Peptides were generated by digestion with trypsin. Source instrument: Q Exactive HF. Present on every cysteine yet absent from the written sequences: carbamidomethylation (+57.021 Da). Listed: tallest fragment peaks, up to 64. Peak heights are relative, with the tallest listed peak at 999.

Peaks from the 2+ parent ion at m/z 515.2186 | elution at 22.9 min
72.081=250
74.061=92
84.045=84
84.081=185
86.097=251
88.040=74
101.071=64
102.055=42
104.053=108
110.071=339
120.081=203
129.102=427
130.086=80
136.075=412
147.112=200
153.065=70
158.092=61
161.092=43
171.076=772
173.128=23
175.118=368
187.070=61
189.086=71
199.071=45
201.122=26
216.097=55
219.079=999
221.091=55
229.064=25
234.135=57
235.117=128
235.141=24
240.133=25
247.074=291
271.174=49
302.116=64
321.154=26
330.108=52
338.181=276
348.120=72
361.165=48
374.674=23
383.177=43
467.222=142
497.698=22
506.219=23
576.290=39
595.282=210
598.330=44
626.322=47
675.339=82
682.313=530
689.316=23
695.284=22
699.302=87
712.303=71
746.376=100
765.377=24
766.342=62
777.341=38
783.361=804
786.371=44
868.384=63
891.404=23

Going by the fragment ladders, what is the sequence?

The precursor at m/z 515.2186 with charge 2+ has a neutral mass of 1028.423 Da.

We read the y series from the C-terminus, starting from water plus a proton (19.018):
y1 175.118: +156.100 = R
y2 338.181: +163.063 = Y
y3 467.222: +129.041 = E
y4 595.282: +128.060 = Q
y5 682.313: +87.031 = S
y6 783.361: +101.048 = T
Final y -> MH+: 246.07 = a mass that would fit D + M

b-ion ladder, read starting at the N-terminus, from a single proton (1.007):
b2 247.074: +246.067 = a mass that would fit D + M
b3 348.120: +101.046 = T

These singly charged ions give only part of the sequence: (246.067 Da)TSQEYR.

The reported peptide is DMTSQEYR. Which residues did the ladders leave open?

The gap of 246.067 is DM, calculated 246.067.
Total: 1028.423 Da calculated, 1028.423 Da from the precursor.

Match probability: 99%
Peak annotations: 74.061 = Imm-T | 84.045 = Imm-E-H2O | 88.040 = a1 | 101.071 = Imm-Q | 102.055 = Imm-E | 104.053 = Imm-M | 136.075 = Imm-Y | 158.092 = y1-NH3 | 161.092 = internal TS-CO | 171.076 = internal TS-H2O | 175.118 = y1 | 189.086 = internal TS | 216.097 = internal SQ | 219.079 = a2 | 229.064 = b2-H2O | 247.074 = b2 | 321.154 = y2-NH3 | 330.108 = b3-H2O | 338.181 = y2 | 348.120 = b3 | 383.177 = y6-H2O 2+ | 467.222 = y3 | 595.282 = y4 | 682.313 = y5 | 783.361 = y6